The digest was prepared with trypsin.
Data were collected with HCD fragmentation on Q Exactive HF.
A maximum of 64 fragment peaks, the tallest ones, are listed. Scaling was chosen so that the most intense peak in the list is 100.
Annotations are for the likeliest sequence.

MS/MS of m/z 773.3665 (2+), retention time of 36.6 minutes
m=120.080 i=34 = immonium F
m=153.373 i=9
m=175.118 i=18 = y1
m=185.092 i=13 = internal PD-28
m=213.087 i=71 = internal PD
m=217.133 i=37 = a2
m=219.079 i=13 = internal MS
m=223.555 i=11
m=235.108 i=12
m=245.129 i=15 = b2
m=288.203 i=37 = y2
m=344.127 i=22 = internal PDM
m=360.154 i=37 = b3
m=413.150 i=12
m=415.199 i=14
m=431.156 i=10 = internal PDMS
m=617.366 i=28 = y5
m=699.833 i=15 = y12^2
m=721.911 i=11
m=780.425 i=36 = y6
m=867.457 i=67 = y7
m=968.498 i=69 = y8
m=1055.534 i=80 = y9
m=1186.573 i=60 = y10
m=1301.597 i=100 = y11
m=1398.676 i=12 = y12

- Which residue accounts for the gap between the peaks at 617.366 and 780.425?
  Between the peaks lies a gap of 163.059, matching tyrosine (Y), for which the residue mass is 163.063.

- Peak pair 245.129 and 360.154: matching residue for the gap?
  The gap is 115.025, which matches aspartate (D), residue mass 115.027.

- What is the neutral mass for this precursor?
  1544.718 Da, the result of (m/z minus 1.00728) times 2.

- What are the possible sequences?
  FPDMSTSYTVELR
Posterior probability: 99%